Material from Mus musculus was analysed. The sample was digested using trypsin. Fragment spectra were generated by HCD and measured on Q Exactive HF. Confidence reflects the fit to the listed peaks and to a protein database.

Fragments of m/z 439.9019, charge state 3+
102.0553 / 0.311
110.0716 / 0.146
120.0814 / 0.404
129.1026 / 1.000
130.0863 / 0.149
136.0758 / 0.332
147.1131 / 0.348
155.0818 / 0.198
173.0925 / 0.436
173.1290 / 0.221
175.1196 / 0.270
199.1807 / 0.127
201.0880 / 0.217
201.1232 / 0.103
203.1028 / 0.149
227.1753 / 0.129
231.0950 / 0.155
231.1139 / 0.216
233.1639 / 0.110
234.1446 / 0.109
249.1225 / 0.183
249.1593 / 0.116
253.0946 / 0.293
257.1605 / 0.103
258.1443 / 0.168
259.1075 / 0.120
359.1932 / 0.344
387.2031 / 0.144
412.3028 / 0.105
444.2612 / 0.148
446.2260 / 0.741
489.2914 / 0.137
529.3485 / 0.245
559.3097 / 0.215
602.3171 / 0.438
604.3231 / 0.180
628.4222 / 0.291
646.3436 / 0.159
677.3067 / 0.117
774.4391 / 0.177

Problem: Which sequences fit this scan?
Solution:
- AETELKELEQK [0.99]

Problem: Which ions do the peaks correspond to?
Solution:
- imm. E, 102.0553
- y1-18, 129.1026
- y1-17, 130.0863
- y1, 147.1131
- a2, 173.0925
- b2, 201.0880
- y2-18, 257.1605
- y2-17, 258.1443
- y7^2, 444.2612
- y9^2, 559.3097
- y5, 646.3436
- y6, 774.4391

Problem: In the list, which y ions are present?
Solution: y1, y5, y6, y7 and y9.